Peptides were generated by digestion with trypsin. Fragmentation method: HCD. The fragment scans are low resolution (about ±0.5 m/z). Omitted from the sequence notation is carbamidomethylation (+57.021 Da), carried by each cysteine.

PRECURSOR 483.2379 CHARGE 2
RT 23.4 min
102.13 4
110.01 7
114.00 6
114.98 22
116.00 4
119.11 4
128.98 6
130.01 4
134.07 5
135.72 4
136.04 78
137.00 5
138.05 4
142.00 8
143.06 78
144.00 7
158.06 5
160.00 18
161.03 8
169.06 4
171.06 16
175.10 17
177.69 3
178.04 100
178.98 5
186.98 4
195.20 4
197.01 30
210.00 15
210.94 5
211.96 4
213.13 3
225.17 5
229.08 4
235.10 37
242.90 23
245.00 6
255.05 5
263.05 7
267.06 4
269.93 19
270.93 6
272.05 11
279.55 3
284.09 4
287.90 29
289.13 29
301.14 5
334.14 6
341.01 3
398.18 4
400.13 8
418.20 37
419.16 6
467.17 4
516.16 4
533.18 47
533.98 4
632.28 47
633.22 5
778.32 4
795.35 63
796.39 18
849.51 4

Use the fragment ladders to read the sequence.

For the precursor at m/z 483.2379 in charge state 2+, the neutral mass is 964.461 Da.

y series from the C-terminal end, starting value H2O + H+ (19.018):
y1 175.10: +156.08 = R
y2 289.13: +114.03 = N
y3 418.20: +129.07 = E
y4 533.18: +114.98 = D
y5 632.28: +99.10 = V
y6 795.35: +163.07 = Y
MH+ exceeds the last y ion by 170.12, corresponding to a gap (could be A + V, or G + L/I, in either order)

b-ion ladder, read starting at the N-terminus, from a single proton (1.007):
b2 171.06: +170.05 = a gap (could be A + V, or G + L/I, in either order)
b3 334.14: +163.08 = Y

Putting the steps together: {170.05}YVDENR. This is not a full sequence.

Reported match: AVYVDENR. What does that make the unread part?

AV weighs 170.106, for the gap of 170.05.
Total: 964.461 Da calculated, 964.461 Da from the precursor.

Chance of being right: 0.99
Ions assigned:
143.06  a2
136.04  imm Y
795.35  y6
632.28  y5
533.18  y4
418.20  y3
289.13  y2
796.39  y6 isotope
175.10  y1
171.06  b2
272.05  y2-NH3
400.13  y3-H2O
334.14  b3
419.16  y3 isotope
158.06  y1-NH3
633.22  y5 isotope
398.18  y6++
267.06  y4++
516.16  y4-NH3
778.32  y6-NH3